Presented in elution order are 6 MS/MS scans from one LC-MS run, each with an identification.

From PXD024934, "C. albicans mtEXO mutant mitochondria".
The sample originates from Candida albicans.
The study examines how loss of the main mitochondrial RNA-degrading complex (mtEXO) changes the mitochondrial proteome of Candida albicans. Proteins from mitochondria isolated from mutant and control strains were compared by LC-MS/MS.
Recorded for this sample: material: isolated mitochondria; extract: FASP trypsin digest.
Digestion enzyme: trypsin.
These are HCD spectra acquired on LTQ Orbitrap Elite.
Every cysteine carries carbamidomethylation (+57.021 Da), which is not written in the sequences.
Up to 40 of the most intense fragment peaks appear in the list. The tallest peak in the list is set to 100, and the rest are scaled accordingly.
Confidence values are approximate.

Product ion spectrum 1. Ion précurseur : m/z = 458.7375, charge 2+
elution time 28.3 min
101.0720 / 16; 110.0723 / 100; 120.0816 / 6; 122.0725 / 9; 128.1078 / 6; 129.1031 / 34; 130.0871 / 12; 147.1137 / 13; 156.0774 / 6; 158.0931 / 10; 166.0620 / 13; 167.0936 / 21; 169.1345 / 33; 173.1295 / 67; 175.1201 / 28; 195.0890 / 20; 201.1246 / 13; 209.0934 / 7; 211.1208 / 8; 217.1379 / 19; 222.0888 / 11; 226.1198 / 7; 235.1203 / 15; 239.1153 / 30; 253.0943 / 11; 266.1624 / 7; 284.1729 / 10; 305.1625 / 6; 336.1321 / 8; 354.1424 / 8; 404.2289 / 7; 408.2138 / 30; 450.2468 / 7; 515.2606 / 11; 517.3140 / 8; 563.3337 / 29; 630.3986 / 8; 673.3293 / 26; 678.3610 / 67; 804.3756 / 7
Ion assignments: y1 175.1201, y3 450.2468, y4 563.3337, y5 678.3610, y6 2+ 408.2138, b2 239.1153, b3 354.1424, y1-NH3 158.0931, y2-NH3 305.1625, b3-H2O 336.1321, a2 211.1208, internal-HD 253.0943, immonium Q 101.0720, immonium H 110.0723, immonium F 120.0816
Putative peptide: THDIQFR - 99%
Modified residues: none
Elemental formula: C40H61N13O12
Backbone bonds with an ion: 5 of 6

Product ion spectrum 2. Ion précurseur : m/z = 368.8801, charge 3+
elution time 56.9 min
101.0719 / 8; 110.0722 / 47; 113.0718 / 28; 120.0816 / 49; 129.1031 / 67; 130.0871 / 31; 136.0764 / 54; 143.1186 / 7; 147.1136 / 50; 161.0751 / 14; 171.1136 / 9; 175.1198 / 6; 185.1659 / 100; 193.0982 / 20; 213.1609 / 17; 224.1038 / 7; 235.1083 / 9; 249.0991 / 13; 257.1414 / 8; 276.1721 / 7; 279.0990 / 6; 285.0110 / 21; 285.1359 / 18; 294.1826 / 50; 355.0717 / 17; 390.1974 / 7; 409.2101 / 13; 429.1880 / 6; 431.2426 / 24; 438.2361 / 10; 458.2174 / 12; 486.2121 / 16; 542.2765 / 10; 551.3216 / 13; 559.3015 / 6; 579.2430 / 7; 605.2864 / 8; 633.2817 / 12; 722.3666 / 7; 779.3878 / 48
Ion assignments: y1 147.1136, y2 294.1826, y3 431.2426, y4 559.3015, y5 722.3666, y6 779.3878, y6 2+ 390.1974, b2 213.1609, y1-H2O 129.1031, y1-NH3 130.0871, y2-H2O 276.1721, y4-NH3 542.2765, a2 185.1659, internal-IG-CO 143.1186, internal-IG 171.1136, internal-HF-CO 257.1414, internal-HF 285.1359, internal-YQH 429.1880, internal-GYQH 486.2121, immonium Q 101.0719, immonium H 110.0722, immonium F 120.0816, immonium Y 136.0764
Putative peptide: LVIGYQHFK - 99%
Modified residues: none
Elemental formula: C54H81N13O12
Backbone bonds with an ion: 7 of 8

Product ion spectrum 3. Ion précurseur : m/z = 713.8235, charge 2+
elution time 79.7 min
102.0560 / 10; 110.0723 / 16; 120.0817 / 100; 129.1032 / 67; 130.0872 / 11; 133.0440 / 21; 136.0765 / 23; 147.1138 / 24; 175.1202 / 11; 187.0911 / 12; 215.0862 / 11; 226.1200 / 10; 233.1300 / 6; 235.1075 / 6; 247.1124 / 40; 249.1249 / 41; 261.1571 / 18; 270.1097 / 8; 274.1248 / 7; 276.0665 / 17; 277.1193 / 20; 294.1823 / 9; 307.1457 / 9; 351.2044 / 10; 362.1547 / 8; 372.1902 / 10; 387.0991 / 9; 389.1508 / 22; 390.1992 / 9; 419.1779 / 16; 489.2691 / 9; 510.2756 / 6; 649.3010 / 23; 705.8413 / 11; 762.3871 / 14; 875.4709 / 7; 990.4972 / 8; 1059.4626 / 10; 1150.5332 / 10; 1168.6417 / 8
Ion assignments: y1 147.1138, y2 261.1571, y3 390.1992, y4 489.2691, y5 649.3010, y6 762.3871, y7 875.4709, y8 990.4972, y9 1150.5332, b2 277.1193, y1-H2O 129.1032, y1-NH3 130.0872, y3-H2O 372.1902, a2 249.1249, internal-IC 274.1248, internal-CD 276.0665, internal-CDL 389.1508, immonium E 102.0560, immonium F 120.0817, immonium C(cam) 133.0440
Putative peptide: FECDLICVENK - 99%
Modified residues: only the fixed ones
Elemental formula: C60H95N15O21S2
Backbone bonds with an ion: 9 of 10

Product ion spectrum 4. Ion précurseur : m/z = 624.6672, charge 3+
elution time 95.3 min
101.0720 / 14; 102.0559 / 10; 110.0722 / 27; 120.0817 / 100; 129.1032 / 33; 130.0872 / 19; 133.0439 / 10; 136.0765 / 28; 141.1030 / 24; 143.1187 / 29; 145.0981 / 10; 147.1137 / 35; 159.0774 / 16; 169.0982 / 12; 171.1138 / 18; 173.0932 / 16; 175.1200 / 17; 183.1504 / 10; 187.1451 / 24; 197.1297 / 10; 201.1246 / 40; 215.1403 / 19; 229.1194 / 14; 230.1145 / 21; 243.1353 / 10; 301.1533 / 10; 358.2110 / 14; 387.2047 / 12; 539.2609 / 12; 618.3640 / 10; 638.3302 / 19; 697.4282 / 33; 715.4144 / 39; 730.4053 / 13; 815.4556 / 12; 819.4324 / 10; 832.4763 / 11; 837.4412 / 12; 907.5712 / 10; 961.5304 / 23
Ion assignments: y1 175.1200, y5 618.3640, y6 715.4144, y6 2+ 358.2110, b5 539.2609, b6 638.3302, immonium Q 101.0720, immonium H 110.0722, immonium F 120.0817
Putative peptide: TSNHVVPFAGFPTTQLR - 90%
Modified residues: none
Elemental formula: C85H130N24O24
Backbone bonds with an ion: 5 of 16

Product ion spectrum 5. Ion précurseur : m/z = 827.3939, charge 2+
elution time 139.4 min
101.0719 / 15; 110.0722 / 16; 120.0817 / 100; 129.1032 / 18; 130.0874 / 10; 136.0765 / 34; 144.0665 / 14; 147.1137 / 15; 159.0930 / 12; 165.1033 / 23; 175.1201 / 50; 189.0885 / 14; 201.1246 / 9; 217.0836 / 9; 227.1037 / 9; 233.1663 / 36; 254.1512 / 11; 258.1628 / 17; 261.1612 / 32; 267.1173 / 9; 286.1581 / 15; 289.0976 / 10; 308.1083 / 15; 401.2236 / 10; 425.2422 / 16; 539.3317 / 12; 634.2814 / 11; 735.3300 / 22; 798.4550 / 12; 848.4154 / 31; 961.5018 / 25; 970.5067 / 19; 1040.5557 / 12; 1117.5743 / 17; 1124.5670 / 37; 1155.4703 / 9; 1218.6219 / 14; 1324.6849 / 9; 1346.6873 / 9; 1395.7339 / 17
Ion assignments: y1 175.1201, y6 798.4550, y8 970.5067, y9 1117.5743, y10 1218.6219, y11 1346.6873, b2 308.1083, immonium Q 101.0719, immonium F 120.0817, immonium Y 136.0765
Putative peptide: FCQTFGDYLTVFR - 99%
Modified residues: only the fixed ones
Elemental formula: C77H108N18O21S
Backbone bonds with an ion: 6 of 12

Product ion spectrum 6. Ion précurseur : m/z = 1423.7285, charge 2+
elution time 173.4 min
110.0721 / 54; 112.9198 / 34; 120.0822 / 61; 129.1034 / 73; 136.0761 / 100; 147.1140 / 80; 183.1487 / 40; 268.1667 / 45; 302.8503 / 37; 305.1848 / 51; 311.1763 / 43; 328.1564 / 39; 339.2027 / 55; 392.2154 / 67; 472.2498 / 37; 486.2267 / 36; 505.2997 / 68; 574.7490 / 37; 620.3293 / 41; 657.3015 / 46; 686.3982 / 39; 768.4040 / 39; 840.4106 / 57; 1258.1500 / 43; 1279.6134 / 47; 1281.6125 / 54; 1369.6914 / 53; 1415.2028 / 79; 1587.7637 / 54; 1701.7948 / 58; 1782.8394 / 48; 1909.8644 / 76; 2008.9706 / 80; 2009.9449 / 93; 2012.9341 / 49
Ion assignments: y1 147.1140, y3 305.1848, y4 392.2154, y5 505.2997, y6 620.3293, y8 840.4106, y13 1281.6125, y17 1701.7948, y19 1909.8644, y20 2008.9706, b3 268.1667, b4 339.2027, y1-H2O 129.1034, precursor-NH3 2+ 1415.2028, immonium H 110.0721, immonium F 120.0822, immonium Y 136.0761
Putative peptide: GPIATADLVVAHDGFTAGAELGYDISSAK - 90%
Modified residues: none
Elemental formula: C126H196N32O43
Backbone bonds with an ion: 12 of 28